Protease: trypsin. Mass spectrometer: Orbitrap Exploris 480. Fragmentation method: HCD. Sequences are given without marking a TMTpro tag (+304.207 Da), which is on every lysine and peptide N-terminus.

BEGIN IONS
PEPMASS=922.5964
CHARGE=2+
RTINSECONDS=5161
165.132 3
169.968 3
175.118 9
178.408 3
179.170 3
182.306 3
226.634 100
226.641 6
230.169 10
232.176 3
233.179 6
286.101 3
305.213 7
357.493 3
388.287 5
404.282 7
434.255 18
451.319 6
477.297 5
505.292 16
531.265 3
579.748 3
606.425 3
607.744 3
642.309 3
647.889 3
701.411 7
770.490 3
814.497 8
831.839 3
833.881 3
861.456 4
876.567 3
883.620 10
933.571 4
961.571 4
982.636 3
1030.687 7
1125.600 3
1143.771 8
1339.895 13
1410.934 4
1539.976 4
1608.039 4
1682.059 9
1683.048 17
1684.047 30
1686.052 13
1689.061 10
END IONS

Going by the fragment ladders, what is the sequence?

With a charge of 2+, the precursor at m/z 922.5964 amounts to 1843.178 Da as a neutral molecule.

y-ion ladder, read starting at the C-terminus, from H2O plus a proton (19.018):
y1 451.319: +432.301 = K(+304.21)
y2 883.620: +432.301 = K(+304.21)
y3 1030.687: +147.067 = F
y4 1143.771: +113.084 = L/I
y6 1339.895: +196.124 = a gap consistent with P + V
y7 1410.934: +71.039 = A
Remainder from the last y ion to MH+: 433.25 = E with the terminal +304.21

b ladder from the N-terminus, baseline proton = 1.007:
b1 434.255: +433.248 = E with the terminal +304.21
b2 505.292: +71.037 = A
b4 701.411: +196.119 = a gap consistent with P + V
b5 814.497: +113.086 = L/I
b6 961.571: +147.074 = F
Between the last b ion and the whole peptide (MH+ - H2O): 864.60 = perhaps K(+304.21) + K(+304.21)

Combined: EA(196.119 Da)LFKK. These steps give only the mass of each gap. I and L are not distinguished.

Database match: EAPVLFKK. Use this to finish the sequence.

196.119 = PV (calculated 196.121)
The whole peptide comes to 1843.175 Da, against 1843.178 measured.

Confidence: secure
Peak assignments:
434.255 → b1+
505.292 → b2+
1339.895 → y6+
883.620 → y2+
814.497 → b5+
1143.771 → y4+
701.411 → b4+
1030.687 → y3+
305.213 → intact tag
451.319 → y1+
477.297 → a2+
961.571 → b6+
1410.934 → y7+
933.571 → a6+